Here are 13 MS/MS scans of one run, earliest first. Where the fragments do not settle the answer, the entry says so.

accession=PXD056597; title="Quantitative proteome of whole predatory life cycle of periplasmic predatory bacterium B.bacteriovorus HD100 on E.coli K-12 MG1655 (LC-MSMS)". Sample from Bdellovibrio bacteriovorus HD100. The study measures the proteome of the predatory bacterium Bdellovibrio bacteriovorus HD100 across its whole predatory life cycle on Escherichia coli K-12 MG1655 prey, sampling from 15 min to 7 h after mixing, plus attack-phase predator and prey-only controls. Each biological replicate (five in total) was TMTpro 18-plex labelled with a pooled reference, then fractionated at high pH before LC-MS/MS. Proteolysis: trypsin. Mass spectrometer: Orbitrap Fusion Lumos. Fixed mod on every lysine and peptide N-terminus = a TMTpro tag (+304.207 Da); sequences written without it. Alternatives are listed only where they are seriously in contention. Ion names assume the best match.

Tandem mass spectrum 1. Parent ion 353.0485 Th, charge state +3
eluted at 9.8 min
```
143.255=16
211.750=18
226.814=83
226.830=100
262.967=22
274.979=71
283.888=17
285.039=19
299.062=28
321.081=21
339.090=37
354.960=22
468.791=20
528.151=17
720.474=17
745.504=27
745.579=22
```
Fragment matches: none made
Peptide candidates: unidentified

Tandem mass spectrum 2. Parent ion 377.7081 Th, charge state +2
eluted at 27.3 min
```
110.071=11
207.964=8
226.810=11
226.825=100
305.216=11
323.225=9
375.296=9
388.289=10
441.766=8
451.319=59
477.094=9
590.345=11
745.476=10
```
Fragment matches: none made
Peptide candidates: unknown

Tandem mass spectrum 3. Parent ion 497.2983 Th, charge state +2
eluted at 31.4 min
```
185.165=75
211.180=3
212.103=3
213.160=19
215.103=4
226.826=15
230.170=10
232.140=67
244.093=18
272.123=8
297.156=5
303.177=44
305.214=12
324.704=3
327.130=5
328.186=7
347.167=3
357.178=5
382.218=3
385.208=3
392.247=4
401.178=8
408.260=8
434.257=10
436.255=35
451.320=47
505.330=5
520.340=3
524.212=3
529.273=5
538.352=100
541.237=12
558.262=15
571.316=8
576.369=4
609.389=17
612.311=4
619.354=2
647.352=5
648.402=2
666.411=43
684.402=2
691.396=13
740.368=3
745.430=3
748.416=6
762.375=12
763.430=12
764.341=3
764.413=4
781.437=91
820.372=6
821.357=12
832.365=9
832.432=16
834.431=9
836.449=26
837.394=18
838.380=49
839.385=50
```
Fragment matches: none made
Peptide candidates: no confident match

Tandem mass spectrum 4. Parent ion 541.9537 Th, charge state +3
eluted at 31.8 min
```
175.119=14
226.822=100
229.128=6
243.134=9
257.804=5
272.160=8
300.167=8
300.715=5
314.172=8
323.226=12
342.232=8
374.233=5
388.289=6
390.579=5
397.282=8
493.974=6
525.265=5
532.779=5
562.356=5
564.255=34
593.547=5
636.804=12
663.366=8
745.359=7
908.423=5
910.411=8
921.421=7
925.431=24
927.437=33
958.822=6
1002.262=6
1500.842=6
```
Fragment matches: none made
Peptide candidates: no reliable match

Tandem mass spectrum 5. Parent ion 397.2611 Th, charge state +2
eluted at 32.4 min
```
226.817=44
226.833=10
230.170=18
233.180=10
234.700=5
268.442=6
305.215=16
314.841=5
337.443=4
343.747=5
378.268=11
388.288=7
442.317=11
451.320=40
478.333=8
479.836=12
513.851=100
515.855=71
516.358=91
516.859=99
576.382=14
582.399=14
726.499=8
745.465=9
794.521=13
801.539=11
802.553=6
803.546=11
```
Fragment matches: none made
Peptide candidates: not identified

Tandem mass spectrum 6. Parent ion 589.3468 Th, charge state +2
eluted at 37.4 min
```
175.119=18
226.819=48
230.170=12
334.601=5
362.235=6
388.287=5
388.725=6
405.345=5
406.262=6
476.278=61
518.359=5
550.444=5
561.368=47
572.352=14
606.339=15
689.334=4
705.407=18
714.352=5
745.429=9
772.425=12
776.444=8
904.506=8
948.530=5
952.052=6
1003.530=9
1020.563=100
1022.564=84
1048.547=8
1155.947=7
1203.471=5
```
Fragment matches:
| m/z | ion |
|---|---|
| 175.119 | y1 |
| 572.352 | y5 |
| 772.425 | y7 |
| 406.262 | b1 |
| 606.339 | b3 |
| 705.407 | b4 |
| 776.444 | b5 |
| 904.506 | b6 |
Peptide candidates:
- TAEVAQVR: 90%
Modifications: only the fixed ones | Intensity explained: 18% | Bonds covered: 6 of 7 | Taxon: Bdellovibrio bacteriovorus | Stretches of unproven order: A2-E3

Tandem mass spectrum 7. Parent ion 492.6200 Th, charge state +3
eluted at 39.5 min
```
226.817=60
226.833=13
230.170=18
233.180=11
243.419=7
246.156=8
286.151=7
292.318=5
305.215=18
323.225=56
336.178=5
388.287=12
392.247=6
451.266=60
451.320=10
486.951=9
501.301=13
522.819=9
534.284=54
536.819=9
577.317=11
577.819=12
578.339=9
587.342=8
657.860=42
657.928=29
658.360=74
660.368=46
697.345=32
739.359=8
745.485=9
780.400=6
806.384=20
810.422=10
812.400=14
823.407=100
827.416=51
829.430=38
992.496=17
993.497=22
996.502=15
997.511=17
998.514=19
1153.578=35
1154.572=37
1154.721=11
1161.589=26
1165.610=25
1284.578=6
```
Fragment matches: none made
Peptide candidates: unidentified

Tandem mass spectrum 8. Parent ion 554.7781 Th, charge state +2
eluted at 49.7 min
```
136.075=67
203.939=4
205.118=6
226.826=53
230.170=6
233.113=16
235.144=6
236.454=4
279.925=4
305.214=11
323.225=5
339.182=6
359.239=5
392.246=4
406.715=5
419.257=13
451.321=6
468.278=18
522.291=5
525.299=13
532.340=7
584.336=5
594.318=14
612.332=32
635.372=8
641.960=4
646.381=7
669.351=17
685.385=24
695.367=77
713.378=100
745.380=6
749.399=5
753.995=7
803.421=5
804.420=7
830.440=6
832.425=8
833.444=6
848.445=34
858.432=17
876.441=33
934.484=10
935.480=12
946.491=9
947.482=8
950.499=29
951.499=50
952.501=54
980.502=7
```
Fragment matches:
| m/z | ion |
|---|---|
| 233.113 | y2 |
| 468.278 | b1 |
| 525.299 | b2 |
| 612.332 | b3 |
| 713.378 | b4 |
| 876.441 | b5 |
| 594.318 | b3-H2O |
| 695.367 | b4-H2O |
| 858.432 | b5-H2O |
| 584.336 | a3 |
| 685.385 | a4 |
| 848.445 | a5 |
| 136.075 | immonium Y |
| 305.214 | intact tag |
Peptide candidates:
- YGSTYVD: 75%
- something else: 25%

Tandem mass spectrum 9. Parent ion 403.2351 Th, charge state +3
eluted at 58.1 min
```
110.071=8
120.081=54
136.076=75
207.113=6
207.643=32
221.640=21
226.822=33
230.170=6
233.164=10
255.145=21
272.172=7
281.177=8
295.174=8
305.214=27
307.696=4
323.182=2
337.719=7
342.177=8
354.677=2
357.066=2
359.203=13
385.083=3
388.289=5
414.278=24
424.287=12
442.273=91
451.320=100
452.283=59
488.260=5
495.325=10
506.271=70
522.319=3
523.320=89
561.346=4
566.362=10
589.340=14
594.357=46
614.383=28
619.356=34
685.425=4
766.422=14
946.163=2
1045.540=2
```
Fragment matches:
| m/z | ion |
|---|---|
| 272.172 | y2 |
| 359.203 | y3 |
| 506.271 | y4 |
| 619.356 | y5 |
| 766.422 | y6 |
| 442.273 | b1 |
| 221.640 | b1(2+) |
| 589.340 | b2 |
| 295.174 | b2(2+) |
| 255.145 | y2-NH3 |
| 342.177 | y3-NH3 |
| 488.260 | y4-H2O |
| 414.278 | a1 |
| 561.346 | a2 |
| 110.071 | immonium H |
| 120.081 | immonium F |
| 305.214 | intact tag |
Peptide candidates:
- HFIFSPR: 90%
Modifications: only the fixed ones | Intensity explained: 43% | Bonds covered: 5 of 6 | Taxon: Bdellovibrio bacteriovorus | Stretches of unproven order: P6-R7

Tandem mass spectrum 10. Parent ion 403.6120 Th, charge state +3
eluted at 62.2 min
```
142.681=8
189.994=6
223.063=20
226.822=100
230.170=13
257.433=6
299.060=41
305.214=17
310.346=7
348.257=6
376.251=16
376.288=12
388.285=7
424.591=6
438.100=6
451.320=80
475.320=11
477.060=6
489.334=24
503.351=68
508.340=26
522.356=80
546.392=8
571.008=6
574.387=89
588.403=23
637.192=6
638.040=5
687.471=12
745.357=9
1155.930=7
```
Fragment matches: none made
Peptide candidates: none found

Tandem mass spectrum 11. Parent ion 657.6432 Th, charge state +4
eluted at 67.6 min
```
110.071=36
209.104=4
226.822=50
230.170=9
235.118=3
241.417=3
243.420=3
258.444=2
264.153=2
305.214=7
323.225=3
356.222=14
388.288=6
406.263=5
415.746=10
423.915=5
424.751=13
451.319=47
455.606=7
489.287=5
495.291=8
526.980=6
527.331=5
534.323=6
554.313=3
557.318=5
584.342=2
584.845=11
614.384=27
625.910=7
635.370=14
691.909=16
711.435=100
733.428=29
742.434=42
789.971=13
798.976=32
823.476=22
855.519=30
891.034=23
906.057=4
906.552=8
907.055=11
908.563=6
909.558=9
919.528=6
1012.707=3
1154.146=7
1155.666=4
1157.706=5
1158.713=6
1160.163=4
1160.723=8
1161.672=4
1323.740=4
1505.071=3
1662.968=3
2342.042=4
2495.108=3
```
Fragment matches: none made
Peptide candidates: unidentified

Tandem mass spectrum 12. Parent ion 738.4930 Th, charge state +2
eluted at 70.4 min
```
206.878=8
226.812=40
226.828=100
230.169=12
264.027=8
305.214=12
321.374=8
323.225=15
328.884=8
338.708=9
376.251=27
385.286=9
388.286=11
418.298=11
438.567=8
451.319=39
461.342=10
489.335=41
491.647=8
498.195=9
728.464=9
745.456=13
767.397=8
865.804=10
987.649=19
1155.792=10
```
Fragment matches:
| m/z | ion |
|---|---|
| 451.319 | y1 |
| 987.649 | y7 |
| 376.251 | b1 |
| 489.335 | b2 |
| 728.464 | b5 |
| 461.342 | a2 |
| 305.214 | intact tag |
Peptide candidates:
- ALPAAVVVK: 60%
- something else: 40%

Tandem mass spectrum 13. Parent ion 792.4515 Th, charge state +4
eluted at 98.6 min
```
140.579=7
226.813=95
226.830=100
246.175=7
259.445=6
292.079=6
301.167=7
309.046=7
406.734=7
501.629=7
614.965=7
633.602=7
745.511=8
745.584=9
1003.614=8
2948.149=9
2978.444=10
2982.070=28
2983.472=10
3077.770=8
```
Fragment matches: none made
Peptide candidates: no peptide assigned